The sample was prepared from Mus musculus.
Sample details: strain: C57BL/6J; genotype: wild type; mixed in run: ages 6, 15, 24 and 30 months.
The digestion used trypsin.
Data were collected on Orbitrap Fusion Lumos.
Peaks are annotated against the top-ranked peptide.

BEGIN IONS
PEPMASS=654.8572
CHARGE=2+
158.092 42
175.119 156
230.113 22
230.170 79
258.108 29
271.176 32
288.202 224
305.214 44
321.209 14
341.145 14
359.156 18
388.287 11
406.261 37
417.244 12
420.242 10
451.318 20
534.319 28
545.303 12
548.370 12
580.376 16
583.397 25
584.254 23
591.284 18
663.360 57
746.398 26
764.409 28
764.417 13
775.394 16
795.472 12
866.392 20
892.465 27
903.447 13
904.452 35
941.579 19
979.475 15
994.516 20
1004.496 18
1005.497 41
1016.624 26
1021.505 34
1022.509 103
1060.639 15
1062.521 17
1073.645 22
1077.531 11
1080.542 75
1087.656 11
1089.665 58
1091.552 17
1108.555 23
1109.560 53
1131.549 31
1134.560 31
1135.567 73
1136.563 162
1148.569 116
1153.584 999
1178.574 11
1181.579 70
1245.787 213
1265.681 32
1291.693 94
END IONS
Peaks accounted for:
175.119  y1
288.202  y2
417.244  y3
545.303  y4
775.394  y6
903.447  y7
406.261  b1
534.319  b2
663.360  b3
764.409  b4
892.465  b5
1021.505  b6
158.092  y1-NH3
271.176  y2-NH3
746.398  b4-H2O
341.145  int QET-H2O
359.156  int QET
305.214  cleaved tag
Peptide call: [TMTpro]-TQETQEIR
Reliability: firm, 99%
Other possibilities: -
Modified residues: a TMTpro tag on the N-terminus
Molecular formula: C48[13C]7H94N14[15N]2O20
Mass error: -0.6 ppm
Bond coverage: 7 of 7